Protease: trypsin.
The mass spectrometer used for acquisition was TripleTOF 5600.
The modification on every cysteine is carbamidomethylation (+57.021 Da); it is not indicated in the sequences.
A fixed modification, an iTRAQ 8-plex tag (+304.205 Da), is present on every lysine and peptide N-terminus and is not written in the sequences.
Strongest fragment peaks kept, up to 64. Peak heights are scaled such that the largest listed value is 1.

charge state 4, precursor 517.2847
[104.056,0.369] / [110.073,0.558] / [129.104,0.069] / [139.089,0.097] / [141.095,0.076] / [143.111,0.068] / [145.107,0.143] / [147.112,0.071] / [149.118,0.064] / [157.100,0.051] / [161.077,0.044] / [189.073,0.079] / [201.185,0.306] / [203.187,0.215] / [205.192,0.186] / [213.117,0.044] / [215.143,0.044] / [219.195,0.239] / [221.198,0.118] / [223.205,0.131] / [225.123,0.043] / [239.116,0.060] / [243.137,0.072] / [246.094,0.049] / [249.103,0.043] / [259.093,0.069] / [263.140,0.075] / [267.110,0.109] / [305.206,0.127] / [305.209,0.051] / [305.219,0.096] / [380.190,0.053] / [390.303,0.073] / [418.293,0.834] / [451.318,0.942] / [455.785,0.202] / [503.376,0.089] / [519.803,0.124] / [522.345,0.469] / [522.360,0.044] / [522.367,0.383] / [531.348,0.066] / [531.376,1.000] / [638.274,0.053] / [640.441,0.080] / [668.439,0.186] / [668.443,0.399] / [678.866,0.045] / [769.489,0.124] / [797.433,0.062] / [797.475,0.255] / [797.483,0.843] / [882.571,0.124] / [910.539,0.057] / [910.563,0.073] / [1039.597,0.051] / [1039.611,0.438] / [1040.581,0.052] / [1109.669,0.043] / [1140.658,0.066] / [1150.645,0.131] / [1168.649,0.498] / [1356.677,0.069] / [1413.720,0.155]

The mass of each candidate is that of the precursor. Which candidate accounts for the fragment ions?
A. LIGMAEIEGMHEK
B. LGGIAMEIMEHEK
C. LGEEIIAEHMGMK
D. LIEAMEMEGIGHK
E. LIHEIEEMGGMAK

Option E: LIHEIEEMGGMAK.

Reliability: firm
Peak labels:
y1: 451.32
y2: 522.36
b1: 418.29
b2: 531.38
b3: 668.44
b4: 797.48
b5: 910.56
b5²⁺: 455.79
b6: 1039.61
b7: 1168.65
b9²⁺: 678.87
b10: 1413.72
b7-H2O: 1150.65
a1: 390.30
a2: 503.38
a3: 640.44
a4: 769.49
a5: 882.57
a7: 1140.66
internal EE: 259.09
internal HE: 267.11
internal IHE: 380.19
H immonium: 110.07